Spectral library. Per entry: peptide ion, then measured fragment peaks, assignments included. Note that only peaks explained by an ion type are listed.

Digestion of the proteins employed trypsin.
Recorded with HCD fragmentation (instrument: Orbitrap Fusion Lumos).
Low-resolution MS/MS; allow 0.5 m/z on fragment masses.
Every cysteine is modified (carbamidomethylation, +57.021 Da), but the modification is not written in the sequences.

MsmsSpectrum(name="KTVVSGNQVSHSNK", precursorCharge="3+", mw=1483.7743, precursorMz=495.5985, mz_array=np.array([261.2, 343.8, 348.3, 428.4, 529.6, 572.3, 573.3, 579.0, 628.5, 671.4, 679.0, 686.4, 799.5, 814.5, 815.4, 970.6, 1057.5, 1058.5, 1156.6]), intensity_array=np.array([11, 19, 16, 12, 38, 100, 32, 36, 33, 36, 32, 18, 13, 23, 13, 11, 33, 22, 16]), label=["y2", "b7(2+)", "y3", "b4", "y10(2+)", "y5", "y5 iso1", "y11(2+)", "y12(2+)", "y6", "y13(2+)", "b7", "y7", "b8", "b8 iso1", "y9", "y10", "y10 iso1", "y11"])
Chance of being right: 0.99

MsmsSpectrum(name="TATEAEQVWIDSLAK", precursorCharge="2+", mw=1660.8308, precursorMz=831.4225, mz_array=np.array([173.1, 201.1, 218.2, 256.1, 274.1, 331.2, 385.2, 418.3, 456.2, 474.3, 533.3, 585.3, 603.4, 646.4, 812.4, 822.7, 931.6, 932.6, 1059.6, 1060.7, 1188.7, 1189.7, 1259.7, 1260.7, 1388.7, 1389.8, 1489.8]), intensity_array=np.array([44, 16, 21, 32, 24, 15, 39, 42, 37, 16, 66, 23, 18, 55, 17, 15, 78, 34, 72, 34, 98, 47, 100, 50, 37, 22, 25]), label=["b2", "y2-NH3", "y2", "b3-H2O", "b3", "y3", "b4-H2O", "y4", "b5-H2O", "b5", "y5", "b6-H2O", "b6", "y6", "b8-H2O", "precursor-H2O(2+)", "y8", "y8 iso1", "y9", "y9 iso1", "y10", "y10 iso1", "y11", "y11 iso1", "y12", "y12 iso1", "y13"])
Chance of being right: 0.99

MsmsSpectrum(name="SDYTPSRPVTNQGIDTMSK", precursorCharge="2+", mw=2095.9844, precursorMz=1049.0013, mz_array=np.array([234.2, 365.3, 366.2, 466.3, 467.3, 581.3, 702.5, 751.4, 807.5, 816.1, 866.7, 939.0, 948.2, 975.6, 1003.6, 1005.8, 1040.3, 1218.7, 1290.7, 1346.6, 1403.7, 1404.7, 1429.8, 1488.8, 1516.8, 1517.8, 1614.0, 1630.9, 1631.8, 1632.9, 1864.0, 1865.0]), intensity_array=np.array([34, 23, 16, 39, 21, 34, 16, 14, 25, 40, 19, 13, 100, 9, 19, 14, 78, 14, 19, 22, 20, 14, 12, 20, 35, 20, 9, 15, 73, 41, 14, 19]), label=["y2", "y3", "b3", "y4", "b4", "y5", "b13(2+)", "y7", "b7", "y15(2+)", "y16(2+)", "y17-H2O(2+)", "y17(2+)", "a9 or y9-H2O", "b9", "y18(2+)", "precursor-H2O(2+)", "b11", "y12", "b12", "b13", "b13 iso1", "y13-NH3", "a14", "b14", "b14 iso1", "b15-H2O or y15-NH3", "y15", "b15", "b15 iso1", "b17", "b17 iso1"])
Chance of being right: 0.99